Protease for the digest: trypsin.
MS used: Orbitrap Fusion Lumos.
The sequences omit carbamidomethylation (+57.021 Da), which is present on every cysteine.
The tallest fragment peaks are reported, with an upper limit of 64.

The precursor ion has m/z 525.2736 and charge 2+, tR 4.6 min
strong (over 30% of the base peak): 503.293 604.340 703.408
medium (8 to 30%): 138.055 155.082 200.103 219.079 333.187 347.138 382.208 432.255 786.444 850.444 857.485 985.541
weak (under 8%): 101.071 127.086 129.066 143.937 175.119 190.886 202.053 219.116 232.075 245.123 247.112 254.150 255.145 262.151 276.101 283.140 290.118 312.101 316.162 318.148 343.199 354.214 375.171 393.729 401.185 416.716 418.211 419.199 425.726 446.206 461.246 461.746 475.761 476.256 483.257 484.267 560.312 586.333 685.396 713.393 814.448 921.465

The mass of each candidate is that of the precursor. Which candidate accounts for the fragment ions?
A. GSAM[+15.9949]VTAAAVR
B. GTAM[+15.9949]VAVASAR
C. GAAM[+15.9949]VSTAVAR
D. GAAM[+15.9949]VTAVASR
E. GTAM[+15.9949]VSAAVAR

Answer: D, GAAM[+15.9949]VTAVASR. For the b and y ions, the match counts are 1 for A, 3 for B, 11 for C, 14 for D and 1 for E.

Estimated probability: 0.99
Annotation: {"604.340": "y6", "703.408": "y7", "503.293": "y5", "200.103": "b3", "347.138": "b4", "219.079": "internal-AM[+15.9949]", "432.255": "y4", "333.187": "y3", "850.444": "y8", "857.485": "y9-CH4SO", "786.444": "y8-CH4SO", "382.208": "b5-CH4SO", "219.116": "internal-M[+15.9949]V-CO", "129.066": "b2", "393.729": "y8-CH4SO++", "101.071": "a2", "262.151": "y2", "425.726": "y8++", "418.211": "a5", "175.119": "y1", "247.112": "internal-M[+15.9949]V", "685.396": "y7-H2O", "318.148": "internal-AM[+15.9949]V", "586.333": "y6-H2O", "419.199": "internal-AM[+15.9949]VT", "316.162": "y3-NH3", "483.257": "b6-CH4SO", "283.140": "b4-CH4SO", "343.199": "y7-H2O++", "245.123": "y2-NH3", "461.746": "y9++ isotope", "461.246": "y9++", "446.206": "b5", "416.716": "y8-H2O++", "290.118": "internal-AAM[+15.9949]"}